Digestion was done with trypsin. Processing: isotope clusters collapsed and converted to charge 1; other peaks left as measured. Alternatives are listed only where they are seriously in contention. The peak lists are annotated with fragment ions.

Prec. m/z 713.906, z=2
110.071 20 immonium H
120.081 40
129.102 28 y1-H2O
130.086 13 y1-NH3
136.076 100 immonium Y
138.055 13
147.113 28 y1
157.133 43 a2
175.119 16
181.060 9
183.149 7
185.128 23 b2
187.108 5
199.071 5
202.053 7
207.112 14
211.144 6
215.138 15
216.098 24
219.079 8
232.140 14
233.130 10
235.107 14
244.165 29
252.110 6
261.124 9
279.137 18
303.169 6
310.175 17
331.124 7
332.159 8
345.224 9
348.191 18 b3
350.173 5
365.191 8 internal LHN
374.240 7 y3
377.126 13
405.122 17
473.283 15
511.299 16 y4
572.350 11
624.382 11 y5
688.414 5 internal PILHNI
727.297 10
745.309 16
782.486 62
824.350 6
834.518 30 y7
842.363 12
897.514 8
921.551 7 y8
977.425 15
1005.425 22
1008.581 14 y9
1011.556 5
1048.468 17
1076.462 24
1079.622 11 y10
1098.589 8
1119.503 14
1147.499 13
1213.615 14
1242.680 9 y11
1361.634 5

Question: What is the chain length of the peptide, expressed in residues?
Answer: 13 amino acid residues.

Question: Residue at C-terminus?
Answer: The residue is lysine (K).

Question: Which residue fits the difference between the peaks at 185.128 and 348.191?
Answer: The gap amounts to 163.063; the matching residue is tyrosine (Y) at residue mass 163.063.

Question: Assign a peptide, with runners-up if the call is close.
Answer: AIYASSPILHNIK
Reliability: 0.99

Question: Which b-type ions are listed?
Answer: b2 and b3.